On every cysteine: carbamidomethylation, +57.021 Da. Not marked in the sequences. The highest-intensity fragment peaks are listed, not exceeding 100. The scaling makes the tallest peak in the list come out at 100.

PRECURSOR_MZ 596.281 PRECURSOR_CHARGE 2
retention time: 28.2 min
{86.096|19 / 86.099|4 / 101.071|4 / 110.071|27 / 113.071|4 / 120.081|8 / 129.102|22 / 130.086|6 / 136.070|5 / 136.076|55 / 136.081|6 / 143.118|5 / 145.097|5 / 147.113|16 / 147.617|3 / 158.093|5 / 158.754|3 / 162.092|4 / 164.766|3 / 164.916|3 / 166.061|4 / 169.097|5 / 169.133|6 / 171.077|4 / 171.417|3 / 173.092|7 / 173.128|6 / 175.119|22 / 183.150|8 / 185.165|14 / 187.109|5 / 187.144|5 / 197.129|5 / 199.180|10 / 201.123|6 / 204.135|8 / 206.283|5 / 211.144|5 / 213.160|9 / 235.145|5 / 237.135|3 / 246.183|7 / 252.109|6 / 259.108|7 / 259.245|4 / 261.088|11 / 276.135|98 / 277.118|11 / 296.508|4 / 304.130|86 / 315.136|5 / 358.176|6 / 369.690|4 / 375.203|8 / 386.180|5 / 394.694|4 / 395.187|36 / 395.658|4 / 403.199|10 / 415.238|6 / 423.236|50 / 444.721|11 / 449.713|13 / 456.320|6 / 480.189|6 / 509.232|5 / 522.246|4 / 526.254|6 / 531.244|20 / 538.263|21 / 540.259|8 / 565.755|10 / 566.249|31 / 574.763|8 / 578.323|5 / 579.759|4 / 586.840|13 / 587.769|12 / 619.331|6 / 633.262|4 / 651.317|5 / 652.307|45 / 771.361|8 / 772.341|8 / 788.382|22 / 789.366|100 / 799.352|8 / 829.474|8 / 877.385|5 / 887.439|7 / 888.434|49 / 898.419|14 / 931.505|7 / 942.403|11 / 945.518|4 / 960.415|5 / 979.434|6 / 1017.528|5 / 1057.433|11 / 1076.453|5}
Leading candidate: [+26.0157]-NYVHDNTFR
Chance of being right: 75%
Next best: [+26.0157]-NYVHNDTFR (15%)
Measured neutral mass: 1190.547 Da
Assignments, taking the likeliest candidate: 175.119 is y1 | 423.236 is y3 | 652.307 is y5 | 789.366 is y6 | 395.187 is y6(2+) | 888.434 is y7 | 444.721 is y7(2+) | 526.254 is y8(2+) | 304.130 is b2 | 403.199 is b3 | 540.259 is b4 | 158.093 is y1-NH3 | 771.361 is y6-H2O | 772.341 is y6-NH3 | 386.180 is y6-H2O(2+) | 522.246 is b4-H2O | 113.071 is a1 | 276.135 is a2 | 375.203 is a3 | 587.769 is p-NH3(2+) | 237.135 is internal VH | 110.071 is Imm-H | 120.081 is Imm-F | 136.076 is Imm-Y

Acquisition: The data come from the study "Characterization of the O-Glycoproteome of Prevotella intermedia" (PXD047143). Material from Prevotella intermedia ATCC 25611 = DSM 20706 was analysed. Experimental condition: strain: ATCC 25611. Protease for the digest: trypsin. Mass spectrometer: Orbitrap Fusion Lumos.